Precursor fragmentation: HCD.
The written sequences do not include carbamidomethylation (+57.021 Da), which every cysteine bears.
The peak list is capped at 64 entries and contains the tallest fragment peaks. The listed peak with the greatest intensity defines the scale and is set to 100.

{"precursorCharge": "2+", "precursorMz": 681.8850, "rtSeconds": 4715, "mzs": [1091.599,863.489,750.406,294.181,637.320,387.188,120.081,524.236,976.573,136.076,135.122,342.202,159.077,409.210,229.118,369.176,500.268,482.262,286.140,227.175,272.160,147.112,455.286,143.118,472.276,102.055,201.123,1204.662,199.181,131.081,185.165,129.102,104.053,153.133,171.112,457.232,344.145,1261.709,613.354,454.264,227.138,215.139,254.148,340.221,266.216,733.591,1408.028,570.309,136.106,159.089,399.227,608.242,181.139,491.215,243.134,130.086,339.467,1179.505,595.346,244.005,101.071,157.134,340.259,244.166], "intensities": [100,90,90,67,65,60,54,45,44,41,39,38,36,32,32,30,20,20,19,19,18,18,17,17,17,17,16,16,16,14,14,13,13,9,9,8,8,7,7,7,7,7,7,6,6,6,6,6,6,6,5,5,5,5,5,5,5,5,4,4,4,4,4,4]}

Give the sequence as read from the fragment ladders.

The precursor at m/z 681.8850, charge 2+, has a neutral mass of 1361.755 Da.

Reading from the C-terminal end, the y series starts at water plus a proton (19.018):
y1 147.112: +128.094 = K
y2 294.181: +147.069 = F
y3 409.210: +115.029 = D
y4 524.236: +115.026 = D
y5 637.320: +113.084 = L/I
y6 750.406: +113.086 = L/I
y7 863.489: +113.083 = L/I
y8 976.573: +113.084 = L/I
y9 1091.599: +115.026 = D
y11 1261.709: +170.110 = a gap consistent with A + V, or G + L/I
From the final y ion to the whole peptide (MH+): 101.05 = T

b ladder as read from the N-terminus, with a proton (1.007) as the base:
b2 159.077: +158.070 = a gap consistent with A + S, or G + T
b3 272.160: +113.083 = L/I
b4 387.188: +115.028 = D
b5 500.268: +113.080 = L/I
b6 613.354: +113.086 = L/I

Between the cleavages of b 159.077 and y 1261.709, by the precursor mass: 57.02 = G

TGIDLLLLDDFK, calculated mass 1361.744 Da, is the peptide that was matched. Note that the steps do not separate L from I.

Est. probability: 0.90
Peak identities: 147.112 [y1], 294.181 [y2], 409.210 [y3], 524.236 [y4], 637.320 [y5], 750.406 [y6], 863.489 [y7], 976.573 [y8], 1091.599 [y9], 1261.709 [y11], 159.077 [b2], 272.160 [b3], 387.188 [b4], 500.268 [b5], 613.354 [b6], 129.102 [y1-H2O], 130.086 [y1-NH3], 254.148 [b3-H2O], 369.176 [b4-H2O], 482.262 [b5-H2O], 595.346 [b6-H2O], 131.081 [a2], 244.166 [a3], 472.276 [a5], 143.118 [int. GI-CO], 171.112 [int. GI], 199.181 [int. LL-CO], 201.123 [int. ID-CO], 227.175 [int. LL], 229.118 [int. ID], 286.140 [int. GID], 340.259 [int. LLL], 342.202 [int. IDL], 344.145 [int. LDD], 399.227 [int. GIDL], 455.286 [int. IDLL], 457.232 [int. LLDD], 491.215 [int. LDDF], 120.081 [immonium F]